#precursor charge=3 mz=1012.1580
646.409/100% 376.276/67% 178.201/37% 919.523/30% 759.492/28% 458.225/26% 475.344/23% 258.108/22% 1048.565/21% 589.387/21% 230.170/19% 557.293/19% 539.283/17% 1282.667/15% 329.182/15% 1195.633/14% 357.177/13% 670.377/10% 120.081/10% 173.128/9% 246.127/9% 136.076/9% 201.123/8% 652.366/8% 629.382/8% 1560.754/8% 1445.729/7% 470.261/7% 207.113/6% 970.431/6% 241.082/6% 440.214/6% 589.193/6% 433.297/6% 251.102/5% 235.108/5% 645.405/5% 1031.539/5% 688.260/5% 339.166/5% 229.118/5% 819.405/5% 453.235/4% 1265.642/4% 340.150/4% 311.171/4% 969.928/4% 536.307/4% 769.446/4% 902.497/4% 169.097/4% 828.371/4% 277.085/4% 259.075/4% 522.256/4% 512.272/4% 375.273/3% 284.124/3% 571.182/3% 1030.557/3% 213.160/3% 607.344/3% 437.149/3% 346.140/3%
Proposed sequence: SIQEVLVEM[Oxidation]TDGGVDYSFEC[Carbamidomethyl]IGNVK[TMT6plex]
Match confidence: very strong, 99%
Modified residues: oxidation on M9, carbamidomethylation on C20 and a TMT 6/10/11-plex tag on K25
Molecular formula: C128[13C]4H209N30[15N]O46S2
Mass error: +0.3 ppm
Intensity explained: 82%
Bonds covered: 17 of 24
From protein: Alcohol dehydrogenase class-3 (Adh5, P28474)
Residues: 249-273
Order not fixed by the main ion series: S1-I2, E8-V14
Peak assignments:
376.276: y1 +K[TMT6plex]
475.344: y2 +V
589.387: y3 +N
646.409: y4 +G
759.492: y5 +I
919.523: y6 +C[Carbamidomethyl]
1048.565: y7 +E
1195.633: y8 +F
1282.667: y9 +S
1445.729: y10 +Y
1560.754: y11 +D
201.123: b2 +SI
329.182: b3 +Q
458.225: b4 +E
557.293: b5 +V
670.377: b6 +L
769.446: b7 +V
629.382: y4-17
902.497: y6-17
1030.557: y7-18
1031.539: y7-17
1265.642: y9-17
311.171: b3-18
440.214: b4-18
539.283: b5-18
652.366: b6-18
173.128: a2
207.113: SF-28 internal
213.160: VL internal
229.118: EV internal
235.108: SF internal
251.102: YS internal
258.108: QE internal
259.075: EM[Oxidation]-18 internal
277.085: EM[Oxidation] internal
339.166: QEV-18 internal
357.177: QEV internal
437.149: FEC[Carbamidomethyl] internal
470.261: IQEV internal
120.081: immonium F
136.076: immonium Y
230.170: tag ion

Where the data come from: The sample was taken from Mus musculus. Sample conditions: run type: fraction series; material: liver; genotype: Hlcs floxed; time: 24 h fasted; tmt mix: eGFP-injected control and iCre-injected Hlcs liver knockout; fraction: 18. Enzyme used for proteolysis: trypsin. The instrument in this experiment was Orbitrap Fusion Lumos; ions were fragmented by HCD.